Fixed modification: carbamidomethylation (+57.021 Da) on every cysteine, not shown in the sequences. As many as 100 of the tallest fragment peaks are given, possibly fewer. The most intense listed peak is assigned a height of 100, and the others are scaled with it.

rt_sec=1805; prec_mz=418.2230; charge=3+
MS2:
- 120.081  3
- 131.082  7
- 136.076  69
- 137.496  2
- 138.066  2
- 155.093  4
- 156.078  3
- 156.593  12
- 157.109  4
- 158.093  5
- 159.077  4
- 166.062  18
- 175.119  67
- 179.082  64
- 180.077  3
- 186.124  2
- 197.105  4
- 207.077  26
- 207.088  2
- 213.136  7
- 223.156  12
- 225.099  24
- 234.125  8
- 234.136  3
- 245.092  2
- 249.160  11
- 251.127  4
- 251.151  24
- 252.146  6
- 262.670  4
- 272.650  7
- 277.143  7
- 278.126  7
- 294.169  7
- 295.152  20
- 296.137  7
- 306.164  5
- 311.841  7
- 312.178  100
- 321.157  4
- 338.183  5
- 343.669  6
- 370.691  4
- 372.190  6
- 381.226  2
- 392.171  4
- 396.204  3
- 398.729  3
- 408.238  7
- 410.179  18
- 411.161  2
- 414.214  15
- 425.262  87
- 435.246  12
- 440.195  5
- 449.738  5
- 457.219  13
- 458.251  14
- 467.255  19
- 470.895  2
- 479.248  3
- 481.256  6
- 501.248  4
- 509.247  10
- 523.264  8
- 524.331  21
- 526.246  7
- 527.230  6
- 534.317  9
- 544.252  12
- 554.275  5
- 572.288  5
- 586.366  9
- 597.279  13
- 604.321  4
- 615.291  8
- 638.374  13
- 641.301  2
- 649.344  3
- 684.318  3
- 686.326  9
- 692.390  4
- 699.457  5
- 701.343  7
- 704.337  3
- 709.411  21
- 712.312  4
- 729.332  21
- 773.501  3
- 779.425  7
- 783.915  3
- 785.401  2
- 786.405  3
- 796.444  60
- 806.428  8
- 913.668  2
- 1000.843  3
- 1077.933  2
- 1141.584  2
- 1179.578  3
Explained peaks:
- y2, 312.178
- y3, 425.262
- Imm-Y, 136.076
- y1, 175.119
- a1, 179.082
- y7, 796.444
- b1, 207.077
- IH internal, 251.151
- HS internal, 225.099
- y6, 709.411
- y4, 524.331
- b6, 729.332
- y2-NH3, 295.152
- y8(2+), 467.255
- HSAN internal, 410.179
- y8-H2O(2+), 458.251
- b5-H2O, 597.279
- b3, 457.219
- y5, 638.374
- IH-CO internal, 223.156
- y2(2+), 156.593
- b4, 544.252
- b5, 615.291
- y3-NH3, 408.238
- y8(3+), 311.841
- SA-CO internal, 131.082
- y3(2+), 213.136
- HSA-H2O internal, 278.126
- y2-H2O, 294.169
- HSA internal, 296.137
- b4-H2O, 526.246
- SANV internal, 372.190
- y1-NH3, 158.093
- IHS internal, 338.183
- SA internal, 159.077
- y1-H2O, 157.109
- y6-NH3, 692.390
- b6-NH3, 712.312
- y4(2+), 262.670
- HS-CO internal, 197.105
- y7(2+), 398.729
- HS-H2O internal, 207.088
Top hit: [Carbamyl]-YIHSANVLHR, 99%
PTMs: carbamylation on the N-terminus
Mass error: -0.1 ppm
Explained intensity: 74%

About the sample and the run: The origin of the sample is Homo sapiens. The sample: clinical group: histologically normal; time: adult; material: monocytes; extract: basic reversed-phase peptide fractionation; method: basic reversed-phase fractionation, LTQ Orbitrap Elite; fraction: 12. Digest: trypsin. Fragmentation was done with HCD.